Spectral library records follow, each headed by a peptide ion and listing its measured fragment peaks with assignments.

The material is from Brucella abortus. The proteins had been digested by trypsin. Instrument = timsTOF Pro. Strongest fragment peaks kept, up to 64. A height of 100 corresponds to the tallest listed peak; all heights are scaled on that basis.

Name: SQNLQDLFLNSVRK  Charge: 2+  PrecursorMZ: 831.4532
216.098	4	b2+
216.104	3	?
277.151	1	?
330.126	1	?
330.142	4	b3+
384.194	1	?
402.285	1	y3+
443.225	7	b4+
489.312	3	y4+
571.282	3	b5+
603.358	6	y5+
604.344	1	?
669.282	4	b6-NH3+
676.333	1	?
686.312	5	b6+
716.439	9	y6+
758.399	1	b13++
764.351	1	?
799.393	2	b7+
847.497	1	?
863.508	9	y7+
863.530	2	?
928.432	1	?
928.474	1	?
976.592	4	y8+
1041.536	1	b9-H2O+
1061.539	2	?
1091.610	4	y9+
1219.666	5	y10+
1332.751	2	?
1332.769	2	y11+
1383.778	6	?
1429.783	1	y12-NH3+
1446.811	4	y12+
1585.830	2	?
1644.891	7	?
1660.983	2	?
1661.901	100	precursor+
Chance of being right: 99%